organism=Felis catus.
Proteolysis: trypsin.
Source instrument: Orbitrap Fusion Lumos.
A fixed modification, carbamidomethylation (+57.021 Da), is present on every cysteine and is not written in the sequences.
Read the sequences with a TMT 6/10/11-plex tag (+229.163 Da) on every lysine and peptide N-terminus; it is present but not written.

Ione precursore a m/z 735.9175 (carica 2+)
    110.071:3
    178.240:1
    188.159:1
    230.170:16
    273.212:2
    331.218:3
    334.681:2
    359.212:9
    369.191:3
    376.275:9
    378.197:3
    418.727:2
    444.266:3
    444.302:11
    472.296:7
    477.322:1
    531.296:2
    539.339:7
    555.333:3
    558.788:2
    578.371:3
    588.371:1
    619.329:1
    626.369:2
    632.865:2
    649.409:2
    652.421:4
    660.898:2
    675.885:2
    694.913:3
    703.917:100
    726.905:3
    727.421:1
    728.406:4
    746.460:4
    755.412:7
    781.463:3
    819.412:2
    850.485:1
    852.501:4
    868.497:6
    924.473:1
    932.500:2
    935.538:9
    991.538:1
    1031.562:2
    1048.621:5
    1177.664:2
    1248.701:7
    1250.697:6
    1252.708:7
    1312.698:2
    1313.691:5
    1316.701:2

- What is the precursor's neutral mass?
  It is 1469.820 Da, since (m/z − 1.00728) × 2 gives that value.

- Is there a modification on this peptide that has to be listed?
  Yes. Present: oxidation on M3.

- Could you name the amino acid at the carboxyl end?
  It is lysine (K).

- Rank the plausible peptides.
  EIM(ox)AEIYK (99%)

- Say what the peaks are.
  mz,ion
376.275,y1+
539.339,y2+
652.421,y3+
781.463,y4+
852.501,y5+
359.212,b1+
472.296,b2+
619.329,b3+
819.412,b5+
932.500,b6+
935.538,y6-CH4SO+
1048.621,y7-CH4SO+
555.333,b3-CH4SO+
626.369,b4-CH4SO+
755.412,b5-CH4SO+
868.497,b6-CH4SO+
1031.562,b7-CH4SO+
331.218,a1+
444.302,a2+
703.917,precursor-CH4SO++
726.905,precursor-H2O++
230.170,whole tag

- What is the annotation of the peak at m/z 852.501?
  Assignment for m/z 852.501: y5+, i.e. the last 5 residues (AEIYK), charge 1+.

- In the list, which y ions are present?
  y1, y2, y3, y4 and y5.

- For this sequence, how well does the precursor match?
  Theoretical m/z 735.9176; mass error -0.1 ppm.

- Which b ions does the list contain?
  b1, b2, b3, b5 and b6.